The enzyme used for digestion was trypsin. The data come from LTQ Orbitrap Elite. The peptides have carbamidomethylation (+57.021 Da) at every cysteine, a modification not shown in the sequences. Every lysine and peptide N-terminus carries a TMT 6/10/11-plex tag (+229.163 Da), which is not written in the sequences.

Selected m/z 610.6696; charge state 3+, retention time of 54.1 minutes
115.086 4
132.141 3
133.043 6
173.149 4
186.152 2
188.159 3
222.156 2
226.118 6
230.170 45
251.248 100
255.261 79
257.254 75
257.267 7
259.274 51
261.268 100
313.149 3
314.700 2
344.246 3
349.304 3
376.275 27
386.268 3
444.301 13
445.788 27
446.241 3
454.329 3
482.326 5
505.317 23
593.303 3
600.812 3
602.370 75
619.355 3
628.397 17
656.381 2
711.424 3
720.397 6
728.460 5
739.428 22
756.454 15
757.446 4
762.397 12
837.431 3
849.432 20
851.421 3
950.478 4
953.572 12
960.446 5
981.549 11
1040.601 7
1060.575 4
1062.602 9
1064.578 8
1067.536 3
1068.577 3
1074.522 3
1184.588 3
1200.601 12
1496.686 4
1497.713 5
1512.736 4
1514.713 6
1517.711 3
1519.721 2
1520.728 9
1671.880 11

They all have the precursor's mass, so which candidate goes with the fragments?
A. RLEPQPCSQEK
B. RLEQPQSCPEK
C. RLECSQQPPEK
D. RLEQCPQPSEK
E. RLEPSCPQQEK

Option B. b and y ions matched in the spectrum: 6 for A, 9 for B, 6 for C, 6 for D and 5 for E.

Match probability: 99%
Peak annotations:
m/z 602.370: y3
m/z 230.170: tag ion
m/z 376.275: y1
m/z 505.317: y2
m/z 739.428: b4-NH3
m/z 849.432: y5
m/z 628.397: b3
m/z 756.454: b4
m/z 762.397: y4
m/z 133.043: immonium C(cam)
m/z 728.460: a4
m/z 482.326: b2-NH3
m/z 1184.588: y8-H2O
m/z 386.268: b1
m/z 313.149: internal PQS
m/z 314.700: b3^2